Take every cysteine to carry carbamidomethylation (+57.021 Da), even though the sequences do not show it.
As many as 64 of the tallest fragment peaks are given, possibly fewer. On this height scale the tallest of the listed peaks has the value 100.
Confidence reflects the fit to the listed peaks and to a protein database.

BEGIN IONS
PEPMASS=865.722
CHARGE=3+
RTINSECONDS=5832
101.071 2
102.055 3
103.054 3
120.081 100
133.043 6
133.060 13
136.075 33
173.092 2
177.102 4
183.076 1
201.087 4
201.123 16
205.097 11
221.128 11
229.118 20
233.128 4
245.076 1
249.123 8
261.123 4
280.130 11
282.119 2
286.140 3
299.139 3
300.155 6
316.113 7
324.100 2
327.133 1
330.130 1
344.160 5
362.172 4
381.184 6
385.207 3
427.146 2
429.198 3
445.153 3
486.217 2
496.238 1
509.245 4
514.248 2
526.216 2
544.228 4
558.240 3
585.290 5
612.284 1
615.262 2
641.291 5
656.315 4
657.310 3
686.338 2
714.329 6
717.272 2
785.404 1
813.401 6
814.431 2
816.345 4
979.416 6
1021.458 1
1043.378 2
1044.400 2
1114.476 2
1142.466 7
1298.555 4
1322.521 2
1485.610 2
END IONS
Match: VEAEDLGVYYCFQGSHVPYTFGG
Match confidence: high, 99%
Mods: only the fixed ones | Molecular formula: C119H163N27O37S | Calculated monoisotopic mass: 2594.1424 Da | Bond coverage: 12 of 22 | Cleavage: one end was not made by the enzyme
Matched peaks:
101.071,imm(Q)
102.055,imm(E)
120.081,imm(F)
133.043,imm(C(cam))
133.060,y2
136.075,imm(Y)
173.092,int EA-28
177.102,int FG-28
183.076,int EA-18
201.087,int EA
201.123,a2
205.097,int FG
221.128,int TF-28
229.118,b2
233.128,int PY-28
245.076,int ED
249.123,int TF
261.123,int PY
280.130,y3
282.119,int GSH
286.140,int DLG
299.139,int YY-28
300.155,b3
316.113,int AED
324.100,int YC
327.133,int YY
330.130,int EAE
344.160,int PYT-18
362.172,int PYT
381.184,y4
385.207,int DLGV
429.198,b4
445.153,int EAED
526.216,b5-18
544.228,b5
641.291,y6
657.310,b6
686.338,a7
714.329,b7
785.404,a8
813.401,b8
1021.458,y10

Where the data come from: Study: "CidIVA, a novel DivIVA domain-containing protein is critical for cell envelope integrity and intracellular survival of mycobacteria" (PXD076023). Sample conditions: organism: Mycobacterium smegmatis; material: cell lysate immunoprecipitate; treatment: anti-FLAG pull-down; time: 12 h growth. The digesting enzyme was trypsin. Instrument: orbitrap; fragmentation: HCD.